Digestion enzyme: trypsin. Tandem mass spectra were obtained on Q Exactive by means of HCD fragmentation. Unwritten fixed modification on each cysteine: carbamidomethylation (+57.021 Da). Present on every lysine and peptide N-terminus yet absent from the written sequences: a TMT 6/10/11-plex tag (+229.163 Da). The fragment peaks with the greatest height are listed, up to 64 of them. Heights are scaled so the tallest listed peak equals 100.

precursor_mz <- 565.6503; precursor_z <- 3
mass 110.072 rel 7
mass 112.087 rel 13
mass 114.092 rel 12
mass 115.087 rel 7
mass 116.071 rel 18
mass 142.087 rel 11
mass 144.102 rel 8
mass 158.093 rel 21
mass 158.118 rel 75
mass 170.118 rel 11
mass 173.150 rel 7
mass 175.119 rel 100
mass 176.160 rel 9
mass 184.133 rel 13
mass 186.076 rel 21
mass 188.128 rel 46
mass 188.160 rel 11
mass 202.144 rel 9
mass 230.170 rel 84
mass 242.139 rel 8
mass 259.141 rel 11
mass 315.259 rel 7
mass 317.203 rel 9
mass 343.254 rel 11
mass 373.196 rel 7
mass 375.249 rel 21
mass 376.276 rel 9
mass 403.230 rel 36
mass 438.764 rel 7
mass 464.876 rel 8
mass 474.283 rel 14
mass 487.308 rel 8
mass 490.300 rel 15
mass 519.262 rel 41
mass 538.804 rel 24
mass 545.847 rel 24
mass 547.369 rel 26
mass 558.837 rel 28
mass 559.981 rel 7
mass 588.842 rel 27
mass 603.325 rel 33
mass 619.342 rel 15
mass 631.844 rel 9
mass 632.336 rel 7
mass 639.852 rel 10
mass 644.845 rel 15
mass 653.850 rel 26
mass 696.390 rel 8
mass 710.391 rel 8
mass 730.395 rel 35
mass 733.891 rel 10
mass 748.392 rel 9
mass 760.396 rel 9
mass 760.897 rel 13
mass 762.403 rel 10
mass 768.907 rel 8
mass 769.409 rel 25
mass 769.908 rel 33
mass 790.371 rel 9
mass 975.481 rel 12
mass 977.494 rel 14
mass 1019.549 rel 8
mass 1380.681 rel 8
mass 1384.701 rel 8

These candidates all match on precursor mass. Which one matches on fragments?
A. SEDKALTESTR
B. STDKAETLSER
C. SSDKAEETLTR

Answer: C (SSDKAEETLTR).

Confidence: secure
Marked peaks: 112.09 = immonium R-NH3 | 158.09 = y1-NH3 | 175.12 = y1 | 230.17 = intact tag | 259.14 = y2-NH3 | 317.20 = b1 | 438.76 = b4++ | 474.28 = b5++ | 490.30 = y4 | 519.26 = b3 | 538.80 = b6++ | 559.98 = precursor-NH3+++ | 588.84 = y8++ | 603.33 = b7++ | 619.34 = y5 | 644.85 = b8-H2O++ | 653.85 = b8++ | 710.39 = b9++ | 748.39 = y6